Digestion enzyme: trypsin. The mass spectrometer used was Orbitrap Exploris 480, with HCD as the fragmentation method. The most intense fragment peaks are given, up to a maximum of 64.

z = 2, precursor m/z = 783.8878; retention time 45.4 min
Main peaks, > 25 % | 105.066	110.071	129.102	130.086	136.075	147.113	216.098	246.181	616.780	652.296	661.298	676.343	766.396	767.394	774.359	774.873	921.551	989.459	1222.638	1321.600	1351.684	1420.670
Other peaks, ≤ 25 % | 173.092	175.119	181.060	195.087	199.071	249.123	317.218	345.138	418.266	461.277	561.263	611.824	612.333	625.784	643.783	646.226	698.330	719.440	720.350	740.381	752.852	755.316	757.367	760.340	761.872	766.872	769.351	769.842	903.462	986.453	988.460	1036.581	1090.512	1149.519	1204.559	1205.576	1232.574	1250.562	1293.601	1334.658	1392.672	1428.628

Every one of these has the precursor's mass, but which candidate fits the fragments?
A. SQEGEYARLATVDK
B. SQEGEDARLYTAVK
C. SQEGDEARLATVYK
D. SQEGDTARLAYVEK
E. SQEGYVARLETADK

B
Number of matched b and y ions: 10 for A, 22 for B, 13 for C, 9 for D and 9 for E.

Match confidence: 0.99
Explained peaks: y1-H2O (129.102); y1-NH3 (130.086); immonium Y (136.075); y1 (147.113); internal TA (173.092); b2-NH3 (199.071); b2 (216.098); y2 (246.181); y3 (317.218); b3 (345.138); y4 (418.266); y8++ (461.277); y11++ (611.824); b11-H2O++ (616.780); b11++ (625.784); b6 (646.226); b12-H2O++ (652.296); b12++ (661.298); y12++ (676.343); y13++ (740.381); y8 (921.551); b9 (986.453); y9 (1036.581); b10 (1149.519); y11 (1222.638); b11 (1250.562); a12 (1293.601); b12 (1321.600); y12-NH3 (1334.658); y12 (1351.684); a13 (1392.672); b13 (1420.670)